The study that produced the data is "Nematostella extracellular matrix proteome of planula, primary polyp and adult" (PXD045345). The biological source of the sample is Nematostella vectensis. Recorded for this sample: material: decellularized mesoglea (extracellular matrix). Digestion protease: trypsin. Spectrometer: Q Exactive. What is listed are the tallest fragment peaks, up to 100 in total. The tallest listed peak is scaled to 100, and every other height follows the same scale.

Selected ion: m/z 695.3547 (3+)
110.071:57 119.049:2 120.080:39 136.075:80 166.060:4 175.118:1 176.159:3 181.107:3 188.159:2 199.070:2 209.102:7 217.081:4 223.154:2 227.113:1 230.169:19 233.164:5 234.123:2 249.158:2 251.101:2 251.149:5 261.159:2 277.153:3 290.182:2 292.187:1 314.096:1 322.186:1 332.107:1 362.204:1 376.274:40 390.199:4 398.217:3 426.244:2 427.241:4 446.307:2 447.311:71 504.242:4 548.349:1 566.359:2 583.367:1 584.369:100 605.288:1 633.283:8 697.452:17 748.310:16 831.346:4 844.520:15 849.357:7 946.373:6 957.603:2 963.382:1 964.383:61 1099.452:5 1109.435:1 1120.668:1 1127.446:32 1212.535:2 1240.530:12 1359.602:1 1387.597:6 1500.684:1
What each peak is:
376.274  y(1)+ +K(+229.16)
447.311  y(2)+ +A
584.369  y(3)+ +H
697.452  y(4)+ +I
844.520  y(5)+ +F
957.603  y(6)+ +I
1120.668  y(7)+ +Y
390.199  b(1)+ +(+229.16)-C(+57.02)
504.242  b(2)+ +N
633.283  b(3)+ +E
748.310  b(4)+ +D
849.357  b(5)+ +T
964.383  b(6)+ +D
1127.446  b(7)+ +Y
1240.530  b(8)+ +I
1387.597  b(9)+ +F
1500.684  b(10)+ +I
566.359  y(3)-H2O+
831.346  b(5)-H2O+
946.373  b(6)-H2O+
1109.435  b(7)-H2O+
362.204  a(1)+
605.288  a(3)+
1099.452  a(7)+
1212.535  a(8)+
1359.602  a(9)+
181.107  internal-HA-CO
199.070  internal-DT-H2O
209.102  internal-HA
217.081  internal-DT
223.154  internal-IH-CO
233.164  internal-IF-CO
249.158  internal-YI-CO
251.149  internal-IH
261.159  internal-IF
277.153  internal-YI
314.096  internal-DTD-H2O
322.186  internal-IHA
332.107  internal-DTD
398.217  internal-FIH
110.071  imm H
120.080  imm F
136.075  imm Y
230.169  whole tag
Proposed peptides:
* (+229.16)-C(+57.02)NEDTDYIFIHAK(+229.16)	0.99
Mods: a TMT 6/10/11-plex tag on the N-terminus, carbamidomethylation on C1 and a TMT 6/10/11-plex tag on K13
Formula: C87[13C]8H144N20[15N]2O28S
Protein match: Aminopeptidase (NEMVEDRAFT_v1g102784, A7S394)
Residues: 45-57
Species: Nematostella vectensis
Measured neutral mass: 2083.042 Da
Residues whose order the peaks leave open: none